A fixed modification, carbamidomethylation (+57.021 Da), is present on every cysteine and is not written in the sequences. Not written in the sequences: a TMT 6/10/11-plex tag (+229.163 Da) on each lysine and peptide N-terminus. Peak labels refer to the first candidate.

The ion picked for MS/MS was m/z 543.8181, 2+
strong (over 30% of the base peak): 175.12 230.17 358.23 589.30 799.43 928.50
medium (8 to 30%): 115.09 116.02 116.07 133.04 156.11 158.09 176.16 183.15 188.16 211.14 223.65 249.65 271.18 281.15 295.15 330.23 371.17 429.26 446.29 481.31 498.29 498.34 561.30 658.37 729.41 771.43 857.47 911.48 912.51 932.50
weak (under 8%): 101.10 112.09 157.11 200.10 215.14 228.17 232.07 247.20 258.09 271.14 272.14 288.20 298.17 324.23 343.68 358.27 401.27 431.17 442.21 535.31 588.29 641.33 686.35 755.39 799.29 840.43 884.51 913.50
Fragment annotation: 175.12 [y1+], 589.30 [b3+], 230.17 [intact tag], 799.43 [b5+], 358.23 [b1+], 429.26 [b2+], 729.41 [y6+], 183.15 [int. PL-CO], 271.18 [y2-NH3+], 481.31 [y4-NH3+], 211.14 [int. PL], 330.23 [a1+], 771.43 [a5+], 561.30 [a3+], 133.04 [C(cam) immonium], 158.09 [y1-NH3+], 498.34 [y4+], 371.17 [int. CPL], 658.37 [y5+], 112.09 [R-NH3 immonium], 401.27 [a2+], 232.07 [int. AC], 686.35 [b4+], 288.20 [y2+], 324.23 [int. PLI], 535.31 [precursor-NH3++], 442.21 [int. ACPL], 157.11 [y1-H2O+], 258.09 [int. CP]
Best hit: QACPLIR (confidence 99%)
PTMs: only the fixed ones
Molecular formula: C44[13C]4H84N13[15N]O12S
Theoretical neutral mass: 1085.6218 Da
Matched intensity: 61%
Bonds covered: 6 of 6
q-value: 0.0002
Measured neutral mass: 1085.622 Da

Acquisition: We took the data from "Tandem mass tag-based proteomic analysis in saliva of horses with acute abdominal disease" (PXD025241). The sample analysed here came from Equus caballus. Recorded for this sample: material: saliva; mixed conditions: acute abdominal disease and healthy horses with pooled internal standard. Digestion protease: trypsin. MS/MS acquired on Q Exactive Plus.